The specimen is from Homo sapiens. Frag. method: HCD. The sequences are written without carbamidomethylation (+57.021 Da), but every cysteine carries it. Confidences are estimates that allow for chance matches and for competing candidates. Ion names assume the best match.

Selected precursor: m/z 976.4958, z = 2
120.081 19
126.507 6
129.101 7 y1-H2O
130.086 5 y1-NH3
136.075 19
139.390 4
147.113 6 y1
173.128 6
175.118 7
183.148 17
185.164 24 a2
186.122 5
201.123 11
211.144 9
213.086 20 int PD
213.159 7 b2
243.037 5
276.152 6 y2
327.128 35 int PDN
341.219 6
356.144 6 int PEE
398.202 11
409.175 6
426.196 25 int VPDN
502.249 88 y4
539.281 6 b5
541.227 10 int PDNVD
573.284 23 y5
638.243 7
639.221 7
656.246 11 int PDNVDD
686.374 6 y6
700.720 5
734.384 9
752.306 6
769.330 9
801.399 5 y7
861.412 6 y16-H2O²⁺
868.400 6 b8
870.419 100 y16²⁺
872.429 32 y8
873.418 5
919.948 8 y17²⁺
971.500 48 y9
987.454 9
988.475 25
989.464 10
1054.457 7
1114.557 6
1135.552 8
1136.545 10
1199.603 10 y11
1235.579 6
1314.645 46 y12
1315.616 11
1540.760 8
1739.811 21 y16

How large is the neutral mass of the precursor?
1950.977 Da, i.e. (m/z − 1.00728) × 2.

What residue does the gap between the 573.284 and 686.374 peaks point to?
Gap: 113.090 | Match: leucine or isoleucine (L/I) | Residue mass: 113.084

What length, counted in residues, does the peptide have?
18 residues long.

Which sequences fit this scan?
IVPDNVDDIVADLAPEEK (confident)

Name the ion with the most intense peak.
For m/z 870.419, the assignment is y16²⁺: the last 16 residues (PDNVDDIVADLAPEEK), charge 2+.

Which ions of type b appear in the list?
b2, b5 and b8.